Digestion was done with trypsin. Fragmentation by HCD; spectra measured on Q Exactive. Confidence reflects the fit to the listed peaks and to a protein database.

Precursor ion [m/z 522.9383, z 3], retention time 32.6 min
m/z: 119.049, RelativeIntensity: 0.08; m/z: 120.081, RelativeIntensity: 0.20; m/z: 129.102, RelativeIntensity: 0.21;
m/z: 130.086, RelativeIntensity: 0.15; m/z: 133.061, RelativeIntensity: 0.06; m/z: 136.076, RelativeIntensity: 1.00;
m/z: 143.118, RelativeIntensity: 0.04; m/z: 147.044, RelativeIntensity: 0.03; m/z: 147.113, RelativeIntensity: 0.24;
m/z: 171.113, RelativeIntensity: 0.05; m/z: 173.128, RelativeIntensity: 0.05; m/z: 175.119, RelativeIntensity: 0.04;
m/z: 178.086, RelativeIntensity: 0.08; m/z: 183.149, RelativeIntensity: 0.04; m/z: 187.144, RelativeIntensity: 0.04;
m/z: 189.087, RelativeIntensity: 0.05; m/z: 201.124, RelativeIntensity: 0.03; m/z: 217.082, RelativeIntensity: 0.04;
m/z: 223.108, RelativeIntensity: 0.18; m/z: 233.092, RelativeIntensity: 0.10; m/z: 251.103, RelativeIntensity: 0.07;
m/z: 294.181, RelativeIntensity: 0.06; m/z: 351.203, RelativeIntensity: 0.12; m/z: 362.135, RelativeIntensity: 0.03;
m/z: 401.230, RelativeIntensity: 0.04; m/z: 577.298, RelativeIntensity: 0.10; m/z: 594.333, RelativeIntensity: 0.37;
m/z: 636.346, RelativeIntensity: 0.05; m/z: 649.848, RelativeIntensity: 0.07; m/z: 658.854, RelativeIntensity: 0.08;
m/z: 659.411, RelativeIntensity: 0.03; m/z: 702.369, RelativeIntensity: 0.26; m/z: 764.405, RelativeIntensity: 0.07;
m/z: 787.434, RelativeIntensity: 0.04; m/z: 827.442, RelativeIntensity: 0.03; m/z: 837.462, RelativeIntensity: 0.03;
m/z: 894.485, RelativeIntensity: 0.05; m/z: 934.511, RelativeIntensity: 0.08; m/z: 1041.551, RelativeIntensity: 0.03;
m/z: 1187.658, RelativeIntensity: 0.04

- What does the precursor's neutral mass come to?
  1565.793 Da; that is (m/z − 1.00728) times 3.

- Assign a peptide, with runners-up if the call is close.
  YSEPFRPLPEGFK (very high)

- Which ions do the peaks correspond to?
  immonium F: 120.08
y1-H2O: 129.10
y1-NH3: 130.09
immonium Y: 136.08
y1: 147.11
int. SE-CO: 189.09
int. SE: 217.08
a2: 223.11
b2-H2O: 233.09
b2: 251.10
y2: 294.18
y3: 351.20
b3-H2O: 362.14
int. PFR: 401.23
y5: 577.30
y10^2: 594.33
y11-H2O^2: 649.85
y11^2: 658.85
y12^2: 702.37
y7: 787.43
y10: 1187.66